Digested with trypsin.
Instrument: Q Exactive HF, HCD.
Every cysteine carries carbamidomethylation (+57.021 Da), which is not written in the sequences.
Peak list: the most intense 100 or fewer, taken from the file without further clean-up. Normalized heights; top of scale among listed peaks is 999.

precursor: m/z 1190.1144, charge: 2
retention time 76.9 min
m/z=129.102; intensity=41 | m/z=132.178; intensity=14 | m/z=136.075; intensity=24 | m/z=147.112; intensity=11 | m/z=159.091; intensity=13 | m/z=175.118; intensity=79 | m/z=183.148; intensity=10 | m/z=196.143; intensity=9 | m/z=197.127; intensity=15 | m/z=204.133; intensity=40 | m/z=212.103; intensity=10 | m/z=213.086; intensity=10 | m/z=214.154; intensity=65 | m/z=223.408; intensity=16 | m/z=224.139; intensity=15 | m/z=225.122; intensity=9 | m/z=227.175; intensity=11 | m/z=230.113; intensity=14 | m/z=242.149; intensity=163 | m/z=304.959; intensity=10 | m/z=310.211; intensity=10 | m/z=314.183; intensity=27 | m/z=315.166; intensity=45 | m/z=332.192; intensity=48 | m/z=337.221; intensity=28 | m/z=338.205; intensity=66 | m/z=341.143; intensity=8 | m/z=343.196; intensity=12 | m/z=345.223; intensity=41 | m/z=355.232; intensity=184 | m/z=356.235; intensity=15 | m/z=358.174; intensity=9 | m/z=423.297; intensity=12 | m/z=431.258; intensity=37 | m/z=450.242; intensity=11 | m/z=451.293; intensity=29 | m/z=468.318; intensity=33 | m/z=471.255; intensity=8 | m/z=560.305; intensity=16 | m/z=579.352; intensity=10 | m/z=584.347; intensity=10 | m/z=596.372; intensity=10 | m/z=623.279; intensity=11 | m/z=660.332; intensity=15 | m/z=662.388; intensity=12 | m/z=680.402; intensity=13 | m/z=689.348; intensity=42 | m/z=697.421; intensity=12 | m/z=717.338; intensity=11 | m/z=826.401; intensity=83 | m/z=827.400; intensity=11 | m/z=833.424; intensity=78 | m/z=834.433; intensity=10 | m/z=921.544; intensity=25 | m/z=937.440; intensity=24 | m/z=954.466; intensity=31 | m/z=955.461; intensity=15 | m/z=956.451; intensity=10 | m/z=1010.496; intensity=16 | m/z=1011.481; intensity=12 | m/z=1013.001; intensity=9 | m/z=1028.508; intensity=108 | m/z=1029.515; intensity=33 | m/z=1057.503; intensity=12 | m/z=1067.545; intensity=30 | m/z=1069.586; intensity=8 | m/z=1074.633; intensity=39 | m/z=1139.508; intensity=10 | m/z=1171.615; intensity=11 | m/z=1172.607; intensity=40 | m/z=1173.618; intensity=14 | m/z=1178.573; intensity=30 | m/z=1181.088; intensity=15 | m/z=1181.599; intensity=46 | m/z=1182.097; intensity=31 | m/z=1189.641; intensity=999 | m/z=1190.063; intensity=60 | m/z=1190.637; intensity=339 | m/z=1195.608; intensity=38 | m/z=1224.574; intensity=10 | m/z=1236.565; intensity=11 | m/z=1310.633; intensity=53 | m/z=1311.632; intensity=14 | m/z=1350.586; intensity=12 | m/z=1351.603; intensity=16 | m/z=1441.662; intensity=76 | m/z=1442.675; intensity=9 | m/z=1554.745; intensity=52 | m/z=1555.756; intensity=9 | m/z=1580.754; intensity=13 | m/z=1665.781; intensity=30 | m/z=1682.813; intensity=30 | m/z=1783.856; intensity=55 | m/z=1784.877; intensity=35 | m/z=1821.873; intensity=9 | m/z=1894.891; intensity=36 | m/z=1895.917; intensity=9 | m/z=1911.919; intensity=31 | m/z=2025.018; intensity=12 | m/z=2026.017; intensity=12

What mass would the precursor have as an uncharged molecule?
2378.214 Da, calculated as (m/z − 1.00728) × 2.

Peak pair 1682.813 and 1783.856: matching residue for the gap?
The peaks are 101.043 apart, matching threonine (T) with residue mass 101.048.

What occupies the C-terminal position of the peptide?
Lysine, i.e. K.

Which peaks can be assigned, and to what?
y1-H2O+ 129.10
y1+ 147.11
y2+ 204.13
internal QT-H2O 212.10
a2+ 214.15
b2-H2O+ 224.14
b2-NH3+ 225.12
internal LL 227.18
internal QT 230.11
b2+ 242.15
y3-H2O+ 314.18
y3-NH3+ 315.17
y3+ 332.19
b3-H2O+ 337.22
b3-NH3+ 338.21
internal LQT 343.20
b3+ 355.23
b3+ iso1 356.24
internal QTQ 358.17
y4+ 431.26
b4-NH3+ 451.29
b4+ 468.32
internal LQTQ 471.26
y5+ 560.31
b5-NH3+ 579.35
b5+ 596.37
b6-NH3+ 680.40
y6+ 689.35
b6+ 697.42
y7+ 826.40
y7+ iso1 827.40
b8-NH3+ 921.54
y8-NH3+ 937.44
y8+ 954.47
y16++ 956.45
y17++ 1013.00
y9+ 1067.55
b9+ 1069.59
y10-NH3+ 1178.57
p-NH3++ 1181.60
p-NH3++ iso1 1182.10
y10+ 1195.61
y11+ 1310.63
y11+ iso1 1311.63
y12+ 1441.66
y12+ iso1 1442.68
y13+ 1554.75
y13+ iso1 1555.76
y14-NH3+ 1665.78
y14+ 1682.81
y15+ 1783.86
y16-NH3+ 1894.89
y16+ 1911.92
y17+ 2025.02
y17+ iso1 2026.02

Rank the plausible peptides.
{"QLLLQTQLMDQLQHEEVQGK": 0.99}

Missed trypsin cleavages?
The peptide contains none.

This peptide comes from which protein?
Golgin subfamily A member 2 (Golga2, Q921M4), residues 646 to 665.